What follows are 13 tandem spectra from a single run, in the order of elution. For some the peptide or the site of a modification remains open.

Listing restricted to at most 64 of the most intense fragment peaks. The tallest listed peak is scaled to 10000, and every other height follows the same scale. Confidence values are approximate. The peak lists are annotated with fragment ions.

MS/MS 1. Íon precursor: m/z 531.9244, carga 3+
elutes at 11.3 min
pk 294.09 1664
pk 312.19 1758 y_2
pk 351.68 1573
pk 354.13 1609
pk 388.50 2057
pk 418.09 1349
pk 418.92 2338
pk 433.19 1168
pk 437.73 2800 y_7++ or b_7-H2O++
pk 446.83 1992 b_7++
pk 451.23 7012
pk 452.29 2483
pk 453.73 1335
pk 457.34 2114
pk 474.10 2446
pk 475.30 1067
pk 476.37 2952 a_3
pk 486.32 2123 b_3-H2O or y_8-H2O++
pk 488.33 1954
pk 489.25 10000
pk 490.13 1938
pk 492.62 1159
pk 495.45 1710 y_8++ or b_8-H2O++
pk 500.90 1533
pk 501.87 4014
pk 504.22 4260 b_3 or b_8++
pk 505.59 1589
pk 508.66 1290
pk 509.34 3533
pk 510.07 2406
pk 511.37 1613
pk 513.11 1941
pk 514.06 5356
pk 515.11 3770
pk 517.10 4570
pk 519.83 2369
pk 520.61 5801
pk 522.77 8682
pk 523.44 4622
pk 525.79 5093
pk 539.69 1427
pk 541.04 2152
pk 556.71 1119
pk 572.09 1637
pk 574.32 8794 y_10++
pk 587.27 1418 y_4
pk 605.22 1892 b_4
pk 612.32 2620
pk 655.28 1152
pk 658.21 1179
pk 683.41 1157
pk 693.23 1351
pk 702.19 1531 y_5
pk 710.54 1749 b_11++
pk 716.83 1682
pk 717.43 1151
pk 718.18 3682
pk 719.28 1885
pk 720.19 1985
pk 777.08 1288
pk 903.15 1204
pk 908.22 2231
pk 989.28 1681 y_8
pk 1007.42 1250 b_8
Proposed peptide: [+304.2071]-AAGTDGS[+27.9949]DFQHR
Est. probability: 90%
Precursor neutral mass: 1592.751 Da
Order taken from the database: A1-A2, G3-T4, D5-S7, F9-Q10

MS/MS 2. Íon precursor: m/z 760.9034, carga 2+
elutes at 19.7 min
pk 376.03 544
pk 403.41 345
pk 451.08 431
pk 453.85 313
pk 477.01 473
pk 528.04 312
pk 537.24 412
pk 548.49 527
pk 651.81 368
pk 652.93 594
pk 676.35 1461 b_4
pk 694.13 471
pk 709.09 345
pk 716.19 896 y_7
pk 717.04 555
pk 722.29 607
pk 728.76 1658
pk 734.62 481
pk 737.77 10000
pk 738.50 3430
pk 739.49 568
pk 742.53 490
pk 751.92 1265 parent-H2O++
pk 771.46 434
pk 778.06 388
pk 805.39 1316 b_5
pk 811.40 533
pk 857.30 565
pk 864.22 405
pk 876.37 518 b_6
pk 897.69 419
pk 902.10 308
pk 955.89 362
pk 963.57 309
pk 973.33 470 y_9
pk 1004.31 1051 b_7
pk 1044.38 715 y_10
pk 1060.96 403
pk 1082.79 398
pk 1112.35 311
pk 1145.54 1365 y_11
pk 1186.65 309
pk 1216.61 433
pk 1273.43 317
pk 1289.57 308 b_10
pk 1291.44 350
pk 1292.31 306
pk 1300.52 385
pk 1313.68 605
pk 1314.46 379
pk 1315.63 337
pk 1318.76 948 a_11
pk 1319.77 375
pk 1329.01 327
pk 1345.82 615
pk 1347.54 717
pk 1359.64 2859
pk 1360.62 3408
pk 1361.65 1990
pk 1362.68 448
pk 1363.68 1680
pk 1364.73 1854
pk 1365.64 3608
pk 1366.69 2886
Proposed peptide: [+304.2071]-ATAQEAQS[+27.9949]LGGR
Est. probability: 30%
Precursor neutral mass: 1519.792 Da

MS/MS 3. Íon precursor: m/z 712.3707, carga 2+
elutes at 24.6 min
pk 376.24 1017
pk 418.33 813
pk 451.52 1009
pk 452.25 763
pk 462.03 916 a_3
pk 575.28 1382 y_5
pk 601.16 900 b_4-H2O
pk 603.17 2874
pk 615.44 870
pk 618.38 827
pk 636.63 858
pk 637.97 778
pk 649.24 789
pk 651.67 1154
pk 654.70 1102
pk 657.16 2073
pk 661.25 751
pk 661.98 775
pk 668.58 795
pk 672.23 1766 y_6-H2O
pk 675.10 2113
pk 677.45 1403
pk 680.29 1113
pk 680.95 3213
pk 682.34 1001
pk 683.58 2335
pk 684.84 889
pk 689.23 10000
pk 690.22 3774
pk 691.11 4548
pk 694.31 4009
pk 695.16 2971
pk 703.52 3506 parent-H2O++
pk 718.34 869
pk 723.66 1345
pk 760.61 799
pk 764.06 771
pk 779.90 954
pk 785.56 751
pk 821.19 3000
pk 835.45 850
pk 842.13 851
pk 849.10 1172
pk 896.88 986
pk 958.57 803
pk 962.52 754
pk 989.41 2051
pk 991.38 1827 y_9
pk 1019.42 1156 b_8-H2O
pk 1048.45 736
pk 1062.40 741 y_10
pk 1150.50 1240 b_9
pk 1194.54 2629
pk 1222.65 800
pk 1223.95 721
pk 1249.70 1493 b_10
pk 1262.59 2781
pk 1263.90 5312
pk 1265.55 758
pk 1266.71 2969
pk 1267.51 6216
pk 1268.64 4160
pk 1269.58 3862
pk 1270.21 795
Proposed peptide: [+304.2071]-GAGT[+27.9949]DDSTLVR
Est. probability: 25%
Alternatives: [+304.2071]-GAGTDDS[+27.9949]TLVR (10%); [+304.2071]-GAGTDDST[+27.9949]LVR (5%)
The doubt is over which residue is modified.
Precursor neutral mass: 1422.727 Da

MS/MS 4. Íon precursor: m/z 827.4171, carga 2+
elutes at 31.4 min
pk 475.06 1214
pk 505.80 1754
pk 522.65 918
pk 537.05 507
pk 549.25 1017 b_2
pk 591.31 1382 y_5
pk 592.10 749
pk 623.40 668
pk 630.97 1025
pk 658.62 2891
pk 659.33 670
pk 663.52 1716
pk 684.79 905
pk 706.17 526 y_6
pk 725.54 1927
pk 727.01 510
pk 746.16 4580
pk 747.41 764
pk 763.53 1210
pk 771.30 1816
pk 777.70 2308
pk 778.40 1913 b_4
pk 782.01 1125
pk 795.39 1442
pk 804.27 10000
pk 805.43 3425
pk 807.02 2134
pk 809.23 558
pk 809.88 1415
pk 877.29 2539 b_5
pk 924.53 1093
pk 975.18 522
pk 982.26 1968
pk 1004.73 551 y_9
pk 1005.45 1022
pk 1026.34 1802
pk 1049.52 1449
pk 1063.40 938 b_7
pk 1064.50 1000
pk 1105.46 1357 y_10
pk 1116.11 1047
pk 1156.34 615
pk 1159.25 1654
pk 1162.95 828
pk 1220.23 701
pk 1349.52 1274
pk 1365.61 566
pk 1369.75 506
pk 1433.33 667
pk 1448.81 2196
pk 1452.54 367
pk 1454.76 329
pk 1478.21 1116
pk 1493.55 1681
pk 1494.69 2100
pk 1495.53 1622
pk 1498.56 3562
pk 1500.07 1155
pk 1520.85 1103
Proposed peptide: [+304.2071]-EDTQVADVTTS[+27.9949]R
Est. probability: 15%
Alternatives: [+304.2071]-EDTQVADVT[+27.9949]TSR (10%); [+304.2071]-EDTQVADVTT[+27.9949]SR (10%)
The doubt is over which residue is modified.
Precursor neutral mass: 1652.820 Da

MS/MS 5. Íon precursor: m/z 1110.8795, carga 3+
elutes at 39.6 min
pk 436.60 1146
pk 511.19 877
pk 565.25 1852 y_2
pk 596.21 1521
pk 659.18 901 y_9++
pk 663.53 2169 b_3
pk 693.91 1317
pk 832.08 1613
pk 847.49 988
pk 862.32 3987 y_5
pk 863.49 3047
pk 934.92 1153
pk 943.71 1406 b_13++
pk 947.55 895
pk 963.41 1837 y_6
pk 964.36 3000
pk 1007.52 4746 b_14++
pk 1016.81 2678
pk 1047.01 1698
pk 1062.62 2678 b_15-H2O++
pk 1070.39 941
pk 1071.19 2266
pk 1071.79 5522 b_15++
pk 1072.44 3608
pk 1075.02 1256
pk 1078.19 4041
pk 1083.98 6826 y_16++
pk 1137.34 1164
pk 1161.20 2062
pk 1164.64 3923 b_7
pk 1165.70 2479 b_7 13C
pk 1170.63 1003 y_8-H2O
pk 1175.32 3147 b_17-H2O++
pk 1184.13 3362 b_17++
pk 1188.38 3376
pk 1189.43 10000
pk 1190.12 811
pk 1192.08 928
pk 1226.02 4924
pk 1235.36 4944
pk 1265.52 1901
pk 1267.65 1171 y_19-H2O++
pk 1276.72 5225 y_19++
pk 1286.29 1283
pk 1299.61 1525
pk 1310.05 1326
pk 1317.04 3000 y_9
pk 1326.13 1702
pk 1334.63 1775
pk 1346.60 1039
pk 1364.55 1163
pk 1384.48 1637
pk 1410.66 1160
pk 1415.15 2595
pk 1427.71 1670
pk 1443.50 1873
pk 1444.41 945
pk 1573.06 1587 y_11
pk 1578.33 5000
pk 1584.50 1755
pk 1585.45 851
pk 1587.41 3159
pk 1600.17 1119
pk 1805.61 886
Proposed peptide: [+304.2071]-MQVDQEEPHTEEQQQPQTPAENK[+304.2071] as its M+1 isotope
Est. probability: 98%
Precursor neutral mass: 3329.617 Da (M+1 peak)
Order taken from the database: M1-V3, Q5-E7, P8-E12, P16-Q17, P19-E21, N22-K23

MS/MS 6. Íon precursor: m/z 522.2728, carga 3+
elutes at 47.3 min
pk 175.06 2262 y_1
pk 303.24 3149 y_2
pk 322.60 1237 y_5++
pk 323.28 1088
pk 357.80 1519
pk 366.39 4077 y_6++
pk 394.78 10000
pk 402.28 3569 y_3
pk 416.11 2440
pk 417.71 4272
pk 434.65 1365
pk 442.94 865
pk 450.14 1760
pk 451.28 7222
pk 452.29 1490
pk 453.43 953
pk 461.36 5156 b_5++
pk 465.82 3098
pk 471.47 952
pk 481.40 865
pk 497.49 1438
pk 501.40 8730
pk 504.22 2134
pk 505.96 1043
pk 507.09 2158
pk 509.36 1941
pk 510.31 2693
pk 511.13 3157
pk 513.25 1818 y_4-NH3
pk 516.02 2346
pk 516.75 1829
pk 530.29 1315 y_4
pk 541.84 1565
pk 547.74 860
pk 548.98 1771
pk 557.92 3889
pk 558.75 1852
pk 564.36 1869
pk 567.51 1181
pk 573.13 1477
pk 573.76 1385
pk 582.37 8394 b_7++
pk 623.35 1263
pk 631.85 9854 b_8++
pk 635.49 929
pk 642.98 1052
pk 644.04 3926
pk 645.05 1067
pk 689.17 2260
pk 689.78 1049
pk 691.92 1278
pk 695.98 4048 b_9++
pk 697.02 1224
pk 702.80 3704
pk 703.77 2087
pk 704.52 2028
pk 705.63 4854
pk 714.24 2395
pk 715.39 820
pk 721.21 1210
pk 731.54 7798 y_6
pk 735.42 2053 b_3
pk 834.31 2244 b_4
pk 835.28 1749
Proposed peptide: [+304.2071]-WDT[+27.9949]VSNQVQR
Est. probability: 85%
Precursor neutral mass: 1563.797 Da
Order taken from the database: W1-T3

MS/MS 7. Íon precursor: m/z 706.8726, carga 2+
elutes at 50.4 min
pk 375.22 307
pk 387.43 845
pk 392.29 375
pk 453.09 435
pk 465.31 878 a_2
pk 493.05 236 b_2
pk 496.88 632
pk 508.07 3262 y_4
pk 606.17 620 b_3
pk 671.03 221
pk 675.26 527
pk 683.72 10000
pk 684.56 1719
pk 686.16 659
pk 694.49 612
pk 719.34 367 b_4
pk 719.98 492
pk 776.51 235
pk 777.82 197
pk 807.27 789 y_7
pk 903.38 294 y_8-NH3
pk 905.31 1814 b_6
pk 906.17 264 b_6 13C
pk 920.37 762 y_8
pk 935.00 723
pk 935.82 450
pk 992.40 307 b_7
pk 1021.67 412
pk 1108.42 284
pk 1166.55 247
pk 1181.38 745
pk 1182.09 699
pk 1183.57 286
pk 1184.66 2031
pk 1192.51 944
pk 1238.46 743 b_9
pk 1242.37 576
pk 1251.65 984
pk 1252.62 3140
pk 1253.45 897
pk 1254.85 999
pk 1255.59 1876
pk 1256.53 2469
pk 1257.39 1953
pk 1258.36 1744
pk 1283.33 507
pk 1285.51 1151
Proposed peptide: [+304.2071]-STIIGESMS[+27.9949]R
Est. probability: 80%
Alternatives: [+304.2071]-STIIGES[+27.9949]MSR (10%)
The doubt is over which residue is modified.
Precursor neutral mass: 1411.731 Da

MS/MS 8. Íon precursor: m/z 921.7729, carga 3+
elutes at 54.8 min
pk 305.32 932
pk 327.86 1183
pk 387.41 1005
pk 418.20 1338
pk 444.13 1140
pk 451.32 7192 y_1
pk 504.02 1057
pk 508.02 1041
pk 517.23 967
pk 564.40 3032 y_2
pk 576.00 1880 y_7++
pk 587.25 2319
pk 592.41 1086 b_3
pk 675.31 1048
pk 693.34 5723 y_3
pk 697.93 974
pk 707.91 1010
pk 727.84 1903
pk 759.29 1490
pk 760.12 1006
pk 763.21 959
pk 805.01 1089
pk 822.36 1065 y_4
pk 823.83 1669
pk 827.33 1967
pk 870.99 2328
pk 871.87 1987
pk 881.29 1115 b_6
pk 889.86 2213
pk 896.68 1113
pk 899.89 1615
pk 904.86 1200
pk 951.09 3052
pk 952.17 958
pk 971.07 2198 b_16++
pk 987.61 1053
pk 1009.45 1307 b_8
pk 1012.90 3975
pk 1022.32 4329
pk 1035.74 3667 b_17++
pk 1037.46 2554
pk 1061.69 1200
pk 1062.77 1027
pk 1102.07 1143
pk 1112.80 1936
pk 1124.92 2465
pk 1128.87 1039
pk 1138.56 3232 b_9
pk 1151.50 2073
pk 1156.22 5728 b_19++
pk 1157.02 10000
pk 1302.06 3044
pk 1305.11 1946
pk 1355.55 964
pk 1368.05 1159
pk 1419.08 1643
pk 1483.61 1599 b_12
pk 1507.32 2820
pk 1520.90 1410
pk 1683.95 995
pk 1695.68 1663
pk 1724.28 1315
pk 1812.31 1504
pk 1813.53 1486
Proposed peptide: [+304.2071]-AESSDSGAESEEEEAQEELK[+304.2071] as its M+1 isotope
Est. probability: 80%
Alternatives: [+304.2071]-AESSDSGAESEEEEAQ[+0.9840]EELK[+304.2071] (15%)
Deamidation and a 13C precursor both add about 1 Da.
Precursor neutral mass: 2762.297 Da (M+1 peak)

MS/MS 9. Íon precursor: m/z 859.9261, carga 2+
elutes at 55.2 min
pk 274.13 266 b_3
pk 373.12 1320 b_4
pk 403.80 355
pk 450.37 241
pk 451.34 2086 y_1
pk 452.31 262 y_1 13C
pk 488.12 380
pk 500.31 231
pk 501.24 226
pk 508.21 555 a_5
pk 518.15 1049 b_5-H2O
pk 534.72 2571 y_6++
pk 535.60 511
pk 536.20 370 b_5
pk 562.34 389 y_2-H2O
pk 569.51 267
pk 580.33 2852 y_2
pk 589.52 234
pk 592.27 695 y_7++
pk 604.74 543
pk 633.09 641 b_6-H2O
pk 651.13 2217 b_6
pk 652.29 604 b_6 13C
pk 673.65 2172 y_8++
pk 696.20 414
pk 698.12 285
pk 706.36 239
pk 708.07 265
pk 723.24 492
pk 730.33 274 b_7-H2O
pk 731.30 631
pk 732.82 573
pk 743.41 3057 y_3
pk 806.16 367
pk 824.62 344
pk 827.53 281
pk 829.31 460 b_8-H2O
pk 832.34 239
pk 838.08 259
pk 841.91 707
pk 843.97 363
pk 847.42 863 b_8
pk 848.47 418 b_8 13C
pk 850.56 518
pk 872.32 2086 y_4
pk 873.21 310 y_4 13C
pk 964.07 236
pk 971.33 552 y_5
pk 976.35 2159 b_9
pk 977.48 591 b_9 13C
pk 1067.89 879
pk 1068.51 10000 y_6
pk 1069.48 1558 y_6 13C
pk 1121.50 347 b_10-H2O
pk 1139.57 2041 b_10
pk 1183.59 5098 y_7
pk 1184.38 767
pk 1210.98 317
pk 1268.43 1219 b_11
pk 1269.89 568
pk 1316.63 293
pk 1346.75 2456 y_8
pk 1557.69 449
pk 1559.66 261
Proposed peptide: TDGVYDPVEYEK[+304.2071]
Est. probability: 99%
Precursor neutral mass: 1717.838 Da
Order taken from the database: T1-G3

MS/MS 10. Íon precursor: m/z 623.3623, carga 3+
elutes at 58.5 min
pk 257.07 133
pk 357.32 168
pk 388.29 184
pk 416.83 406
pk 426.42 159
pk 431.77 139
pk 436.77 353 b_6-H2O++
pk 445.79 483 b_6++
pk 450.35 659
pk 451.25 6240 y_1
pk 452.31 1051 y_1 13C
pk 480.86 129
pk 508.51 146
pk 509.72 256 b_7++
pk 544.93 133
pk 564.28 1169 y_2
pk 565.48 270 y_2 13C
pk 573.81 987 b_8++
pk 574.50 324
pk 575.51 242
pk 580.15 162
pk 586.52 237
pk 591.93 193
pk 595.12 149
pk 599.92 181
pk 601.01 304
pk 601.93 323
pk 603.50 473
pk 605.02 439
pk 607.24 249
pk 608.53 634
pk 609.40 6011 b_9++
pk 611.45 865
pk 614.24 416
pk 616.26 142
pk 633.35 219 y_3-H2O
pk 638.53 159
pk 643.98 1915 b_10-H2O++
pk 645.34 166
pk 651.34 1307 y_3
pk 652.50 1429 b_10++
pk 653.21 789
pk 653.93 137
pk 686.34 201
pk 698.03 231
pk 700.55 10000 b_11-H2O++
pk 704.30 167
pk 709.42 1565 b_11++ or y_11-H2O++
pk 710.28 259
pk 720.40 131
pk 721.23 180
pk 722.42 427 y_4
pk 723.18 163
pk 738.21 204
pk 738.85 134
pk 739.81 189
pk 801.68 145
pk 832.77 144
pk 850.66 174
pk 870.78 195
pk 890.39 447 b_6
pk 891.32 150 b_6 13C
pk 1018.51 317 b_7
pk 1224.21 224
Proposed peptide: [+304.2071]-QAASS[+27.9949]LQQASLK[+304.2071]
Est. probability: 80%
Alternatives: [+304.2071]-QAAS[+27.9949]SLQQASLK[+304.2071] (5%)
The doubt is over which residue is modified.
Precursor neutral mass: 1867.065 Da

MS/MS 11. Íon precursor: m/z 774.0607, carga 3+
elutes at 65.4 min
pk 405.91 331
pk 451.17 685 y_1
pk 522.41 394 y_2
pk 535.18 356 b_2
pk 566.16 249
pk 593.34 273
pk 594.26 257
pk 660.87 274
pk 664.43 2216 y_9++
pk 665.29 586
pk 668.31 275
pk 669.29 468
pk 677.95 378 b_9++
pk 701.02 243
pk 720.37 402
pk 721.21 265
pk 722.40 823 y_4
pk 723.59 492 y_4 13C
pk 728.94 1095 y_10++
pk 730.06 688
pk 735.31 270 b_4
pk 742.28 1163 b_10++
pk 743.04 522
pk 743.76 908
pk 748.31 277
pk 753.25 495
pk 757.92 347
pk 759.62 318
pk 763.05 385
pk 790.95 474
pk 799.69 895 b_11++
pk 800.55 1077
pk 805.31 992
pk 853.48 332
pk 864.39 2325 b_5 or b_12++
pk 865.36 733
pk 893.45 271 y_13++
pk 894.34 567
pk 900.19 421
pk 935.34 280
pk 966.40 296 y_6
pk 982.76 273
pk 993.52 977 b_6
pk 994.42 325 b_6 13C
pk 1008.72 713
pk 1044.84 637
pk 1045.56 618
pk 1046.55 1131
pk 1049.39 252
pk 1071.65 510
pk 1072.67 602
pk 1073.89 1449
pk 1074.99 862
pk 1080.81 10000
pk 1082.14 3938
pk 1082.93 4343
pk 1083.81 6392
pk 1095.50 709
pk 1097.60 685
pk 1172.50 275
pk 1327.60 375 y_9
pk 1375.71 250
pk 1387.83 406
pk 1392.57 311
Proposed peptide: [+304.2071]-TETVEEPLEEDEAAK[+304.2071] with a sodium ion in place of a proton (+21.982 Da); the site is not settled
Est. probability: 40%
Precursor neutral mass: 2319.160 Da

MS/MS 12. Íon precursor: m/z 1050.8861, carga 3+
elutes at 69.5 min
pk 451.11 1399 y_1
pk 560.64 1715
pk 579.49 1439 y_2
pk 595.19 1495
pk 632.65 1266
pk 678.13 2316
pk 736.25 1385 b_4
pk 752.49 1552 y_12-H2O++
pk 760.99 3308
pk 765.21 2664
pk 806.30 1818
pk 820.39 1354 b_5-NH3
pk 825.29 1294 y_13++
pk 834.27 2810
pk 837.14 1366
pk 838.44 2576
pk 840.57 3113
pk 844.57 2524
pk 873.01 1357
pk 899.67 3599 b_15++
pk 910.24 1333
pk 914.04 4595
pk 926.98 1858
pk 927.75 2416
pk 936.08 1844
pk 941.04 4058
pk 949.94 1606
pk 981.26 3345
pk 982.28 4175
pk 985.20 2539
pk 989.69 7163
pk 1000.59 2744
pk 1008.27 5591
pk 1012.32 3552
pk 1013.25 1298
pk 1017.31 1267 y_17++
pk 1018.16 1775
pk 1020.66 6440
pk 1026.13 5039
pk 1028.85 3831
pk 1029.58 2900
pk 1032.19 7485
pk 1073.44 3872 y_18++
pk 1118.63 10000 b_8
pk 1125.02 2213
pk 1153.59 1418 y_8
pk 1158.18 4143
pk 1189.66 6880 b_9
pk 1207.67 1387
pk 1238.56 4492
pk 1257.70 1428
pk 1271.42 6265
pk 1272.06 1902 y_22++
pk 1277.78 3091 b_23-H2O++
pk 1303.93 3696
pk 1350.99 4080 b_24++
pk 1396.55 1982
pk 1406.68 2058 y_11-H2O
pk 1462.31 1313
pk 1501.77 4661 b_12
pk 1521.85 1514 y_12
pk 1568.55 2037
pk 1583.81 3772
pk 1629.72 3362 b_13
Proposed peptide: [+304.2071]-DSTQTPAIAPQSQPAAT[+27.9949]DSSVSVQK[+304.2071]
Est. probability: 60%
Alternatives: [+304.2071]-DSTQTPAIAPQSQPAATDS[+27.9949]SVSVQK[+304.2071] (10%); [+304.2071]-DSTQTPAIAPQSQPAATDSS[+27.9949]VSVQK[+304.2071] (10%)
The doubt is over which residue is modified.
Precursor neutral mass: 3149.636 Da

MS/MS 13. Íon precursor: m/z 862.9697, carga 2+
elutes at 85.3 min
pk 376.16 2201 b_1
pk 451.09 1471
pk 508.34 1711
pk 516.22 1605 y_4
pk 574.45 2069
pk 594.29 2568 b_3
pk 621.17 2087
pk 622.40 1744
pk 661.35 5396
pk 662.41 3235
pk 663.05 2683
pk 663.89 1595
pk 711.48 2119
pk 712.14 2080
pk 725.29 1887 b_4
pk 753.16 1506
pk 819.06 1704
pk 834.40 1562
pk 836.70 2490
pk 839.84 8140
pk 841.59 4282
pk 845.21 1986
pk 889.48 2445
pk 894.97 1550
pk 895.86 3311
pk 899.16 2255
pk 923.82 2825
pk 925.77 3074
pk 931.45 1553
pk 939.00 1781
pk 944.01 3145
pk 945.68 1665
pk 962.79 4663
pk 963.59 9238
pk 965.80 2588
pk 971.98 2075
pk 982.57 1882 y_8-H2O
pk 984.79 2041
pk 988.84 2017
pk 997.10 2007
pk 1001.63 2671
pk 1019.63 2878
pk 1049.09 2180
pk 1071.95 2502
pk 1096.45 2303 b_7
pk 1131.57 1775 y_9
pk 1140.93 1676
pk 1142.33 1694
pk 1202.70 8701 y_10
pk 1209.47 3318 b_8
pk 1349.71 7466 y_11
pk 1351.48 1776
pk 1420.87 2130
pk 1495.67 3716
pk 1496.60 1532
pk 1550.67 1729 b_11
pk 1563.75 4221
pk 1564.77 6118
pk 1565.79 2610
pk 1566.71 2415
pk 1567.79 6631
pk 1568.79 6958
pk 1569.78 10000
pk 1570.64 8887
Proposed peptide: [+304.2071]-AFAMT[+27.9949]NQILVER
Est. probability: 35%
Precursor neutral mass: 1723.925 Da

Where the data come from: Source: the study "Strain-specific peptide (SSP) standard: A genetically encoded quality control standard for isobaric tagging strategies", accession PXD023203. Sample from Mus musculus. A TMTpro 16-plex reference sample built from liver proteomes of eight genetically divergent mouse strains serves as a standard to measure reporter-ion interference, using peptides carrying strain-specific missense variants. The same mixed standard was injected in triplicate with three acquisition methods (high-resolution MS2, SPS-MS3, real-time-search MS3), each with and without FAIMS ion mobility. Experimental condition: material: liver; mixed channels: liver from 8 mouse strains (129S1/SvImJ, A/J, C57BL/6J, CAST/EiJ, NOD/ShiLtJ, NZO/HlLtJ, PWK/PhJ, WSB/EiJ). The sample was digested using trypsin. Precursors were fragmented using CID; instrument: Orbitrap Eclipse. Fragment tolerance: 0.5 m/z.